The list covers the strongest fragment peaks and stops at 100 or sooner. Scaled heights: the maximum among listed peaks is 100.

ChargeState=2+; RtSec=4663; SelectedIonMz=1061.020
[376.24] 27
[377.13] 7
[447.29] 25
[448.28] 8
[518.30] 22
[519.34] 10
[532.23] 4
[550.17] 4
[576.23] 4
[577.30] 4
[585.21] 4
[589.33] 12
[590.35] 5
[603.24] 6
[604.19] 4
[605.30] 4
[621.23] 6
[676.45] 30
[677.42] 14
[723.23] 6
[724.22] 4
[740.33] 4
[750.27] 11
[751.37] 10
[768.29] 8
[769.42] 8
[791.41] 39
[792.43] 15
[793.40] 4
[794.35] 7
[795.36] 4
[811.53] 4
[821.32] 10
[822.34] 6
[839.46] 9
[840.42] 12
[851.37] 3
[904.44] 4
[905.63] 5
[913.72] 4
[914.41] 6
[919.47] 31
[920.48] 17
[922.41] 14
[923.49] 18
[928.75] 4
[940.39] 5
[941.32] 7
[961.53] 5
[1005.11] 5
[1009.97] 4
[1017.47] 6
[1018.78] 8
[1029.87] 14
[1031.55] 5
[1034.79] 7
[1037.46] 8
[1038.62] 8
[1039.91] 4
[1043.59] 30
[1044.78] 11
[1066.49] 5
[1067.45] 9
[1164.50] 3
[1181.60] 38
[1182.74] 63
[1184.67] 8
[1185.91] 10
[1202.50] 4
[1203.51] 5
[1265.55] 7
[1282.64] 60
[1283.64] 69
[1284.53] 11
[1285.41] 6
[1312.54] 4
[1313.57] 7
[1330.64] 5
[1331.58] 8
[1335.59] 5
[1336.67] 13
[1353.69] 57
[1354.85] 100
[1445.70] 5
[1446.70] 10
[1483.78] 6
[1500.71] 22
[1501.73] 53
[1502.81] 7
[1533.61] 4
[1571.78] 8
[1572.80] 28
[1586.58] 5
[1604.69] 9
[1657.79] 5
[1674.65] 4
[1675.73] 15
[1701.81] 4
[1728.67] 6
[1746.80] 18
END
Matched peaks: 376.24 y1+ +K[TMT6plex], 447.29 y2+ +A, 518.30 y3+ +A, 589.33 y4+ +A, 676.45 y5+ +S, 791.41 y6+ +D, 919.47 y7+ +Q, 1066.49 y8+ +F, 1181.60 y9+ +D, 1282.64 y10+ +T, 1353.69 y11+ +A, 1500.71 y12+ +F, 1571.78 y13+ +A, 550.17 b5+, 621.23 b6+ +A, 768.29 b7+ +F, 839.46 b8+ +A, 940.39 b9+ +T, 1202.50 b11+ +DF, 1330.64 b12+ +Q, 1445.70 b13+ +D, 1674.65 b16+ +SAA, 1164.50 y9-NH3+, 1265.55 y10-NH3+, 1335.59 y11-H2O+, 1336.67 y11-NH3+, 1483.78 y12-NH3+, 532.23 b5-H2O+, 603.24 b6-H2O+, 750.27 b7-H2O+, 821.32 b8-H2O+, 922.41 b9-H2O+, 1037.46 b10-H2O+, 1312.54 b12-H2O+, 1313.57 b12-NH3+, 1586.58 b15-NH3+, 1728.67 b17-NH3+, 740.33 a7+, 377.13 y1+ isotope, 448.28 y2+ isotope, 519.34 y3+ isotope, 590.35 y4+ isotope, 792.43 y6+ isotope, 920.48 y7+ isotope
Sequences that fit: {"LYGSEAFATDFQDSAAAK[TMT6plex]": "confident, 99%"}
PTMs: a TMT 6/10/11-plex tag on K18
Intensity explained: 46%
Backbone bonds with an ion: 13 of 17
Source protein: Alpha-1-antichymotrypsin (SERPINA3, P01011)
Protein's organism: Homo sapiens
Precursor neutral mass: 2120.025 Da

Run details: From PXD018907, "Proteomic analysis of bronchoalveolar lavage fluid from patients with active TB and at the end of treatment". The sample derives from Homo sapiens. enzyme=trypsin. Note that the data were acquired on Orbitrap Fusion Lumos with CID fragmentation. Fragment m/z values are accurate only to about 0.5.